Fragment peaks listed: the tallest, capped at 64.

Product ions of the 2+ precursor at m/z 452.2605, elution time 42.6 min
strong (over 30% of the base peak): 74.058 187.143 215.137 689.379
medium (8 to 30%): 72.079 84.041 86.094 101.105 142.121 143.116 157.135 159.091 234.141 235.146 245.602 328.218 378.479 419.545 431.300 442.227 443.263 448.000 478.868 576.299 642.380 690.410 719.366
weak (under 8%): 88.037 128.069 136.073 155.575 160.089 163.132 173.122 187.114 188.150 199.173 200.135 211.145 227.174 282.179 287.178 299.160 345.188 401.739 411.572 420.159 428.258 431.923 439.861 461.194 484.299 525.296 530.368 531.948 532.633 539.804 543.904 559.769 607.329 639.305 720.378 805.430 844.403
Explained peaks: a(1) = 74.058, Imm-L/I = 86.094, Imm-D = 88.037, Imm-K = 101.105, a(2) = 187.143, b(2) = 215.137, LL internal = 227.174, y(2) = 234.141, b(3) = 328.218, y(6) 2+ = 345.188, y(7) 2+ = 401.739, precursor-H2O 2+ = 443.263, y(5) = 576.299, y(6) = 689.379
Ranking:
1. TLLDNLSK [0.80]

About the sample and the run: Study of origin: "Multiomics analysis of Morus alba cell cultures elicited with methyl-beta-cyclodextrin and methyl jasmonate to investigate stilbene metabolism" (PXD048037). The biological source of the sample is Morus alba. Proteins were cut into peptides with trypsin. Fragmentation by CID; spectra measured on 6550 iFunnel Q-TOF LC/MS.